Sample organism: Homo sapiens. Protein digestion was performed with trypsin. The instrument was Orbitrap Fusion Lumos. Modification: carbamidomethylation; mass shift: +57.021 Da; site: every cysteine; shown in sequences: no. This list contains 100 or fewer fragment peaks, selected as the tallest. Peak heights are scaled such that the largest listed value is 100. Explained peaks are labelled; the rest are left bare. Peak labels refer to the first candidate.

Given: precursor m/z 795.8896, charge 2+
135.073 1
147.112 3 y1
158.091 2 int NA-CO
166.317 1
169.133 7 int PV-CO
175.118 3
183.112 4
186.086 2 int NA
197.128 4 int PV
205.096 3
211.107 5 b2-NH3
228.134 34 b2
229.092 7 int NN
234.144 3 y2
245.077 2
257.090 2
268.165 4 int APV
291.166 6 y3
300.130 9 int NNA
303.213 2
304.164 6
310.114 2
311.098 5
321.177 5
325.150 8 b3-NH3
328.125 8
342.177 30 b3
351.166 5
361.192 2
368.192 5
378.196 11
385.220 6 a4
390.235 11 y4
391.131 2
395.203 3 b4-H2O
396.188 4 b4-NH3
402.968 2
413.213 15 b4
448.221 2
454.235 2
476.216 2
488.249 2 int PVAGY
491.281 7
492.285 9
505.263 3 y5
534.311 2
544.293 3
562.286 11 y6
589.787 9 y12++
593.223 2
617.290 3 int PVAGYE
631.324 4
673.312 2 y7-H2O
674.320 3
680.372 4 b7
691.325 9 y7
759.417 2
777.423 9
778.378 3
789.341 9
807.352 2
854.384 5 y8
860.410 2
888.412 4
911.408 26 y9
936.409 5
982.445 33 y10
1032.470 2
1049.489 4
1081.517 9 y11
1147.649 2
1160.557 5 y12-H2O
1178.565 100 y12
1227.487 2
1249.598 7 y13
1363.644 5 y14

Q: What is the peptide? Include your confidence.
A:
* LNNAPVAGYEGDVGSK	very strong, 99%